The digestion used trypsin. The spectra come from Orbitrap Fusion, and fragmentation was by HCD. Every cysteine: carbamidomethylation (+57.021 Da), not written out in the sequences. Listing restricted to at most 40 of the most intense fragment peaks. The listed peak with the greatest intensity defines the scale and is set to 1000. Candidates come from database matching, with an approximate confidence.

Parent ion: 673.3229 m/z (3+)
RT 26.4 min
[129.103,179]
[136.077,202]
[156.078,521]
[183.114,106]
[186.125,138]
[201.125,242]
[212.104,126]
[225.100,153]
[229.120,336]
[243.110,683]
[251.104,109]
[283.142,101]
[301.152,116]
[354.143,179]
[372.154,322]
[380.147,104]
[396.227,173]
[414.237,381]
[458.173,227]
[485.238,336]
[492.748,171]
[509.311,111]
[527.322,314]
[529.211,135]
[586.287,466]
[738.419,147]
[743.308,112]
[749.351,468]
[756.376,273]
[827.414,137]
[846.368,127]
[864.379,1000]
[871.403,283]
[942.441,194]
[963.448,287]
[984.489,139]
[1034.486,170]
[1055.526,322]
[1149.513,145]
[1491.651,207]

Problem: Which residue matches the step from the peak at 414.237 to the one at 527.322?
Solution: The spacing comes out at 113.085. That corresponds to leucine or isoleucine (L/I), residue mass 113.084.

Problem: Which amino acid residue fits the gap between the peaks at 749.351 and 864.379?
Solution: For a gap of 115.028, the match is aspartate (D), with residue mass 115.027.

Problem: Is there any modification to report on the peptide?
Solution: No modifications to list.

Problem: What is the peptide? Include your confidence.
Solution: IDGKLPNMDAVDYTLESH
How sure: 99%
Other possibilities: none

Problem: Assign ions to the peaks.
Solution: 156.078 is y1 | 243.110 is y2 | 372.154 is y3 | 485.238 is y4 | 586.287 is y5 | 749.351 is y6 | 864.379 is y7 | 963.448 is y8 | 1034.486 is y9 | 1149.513 is y10 | 1491.651 is y13 | 229.120 is b2 | 414.237 is b4 | 527.322 is b5 | 738.419 is b7 | 984.489 is b9 | 492.748 is b9 2+ | 1055.526 is b10 | 225.100 is y2-H2O | 354.143 is y3-H2O | 846.368 is y7-H2O | 396.227 is b4-H2O | 509.311 is b5-H2O | 201.125 is a2 | 186.125 is GK internal | 212.104 is PN internal | 301.152 is DGK internal | 380.147 is DYT internal | 458.173 is PNMD internal | 529.211 is PNMDA internal | 136.077 is imm. Y

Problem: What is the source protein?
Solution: Putative outer membrane protein (OMP) (KSMBR1_1628, Q1PZX1, Kuenenia stuttgartiensis), residues 355 to 372; the same sequence is also encoded elsewhere (other genes: 1).

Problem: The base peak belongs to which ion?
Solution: That peak, m/z 864.379, is y7: the last 7 residues (DYTLESH), charge 1+.

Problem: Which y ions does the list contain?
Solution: y1, y2, y3, y4, y5, y6, y7, y8, y9, y10 and y13.

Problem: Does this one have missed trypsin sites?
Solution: 1, C-terminal to K4.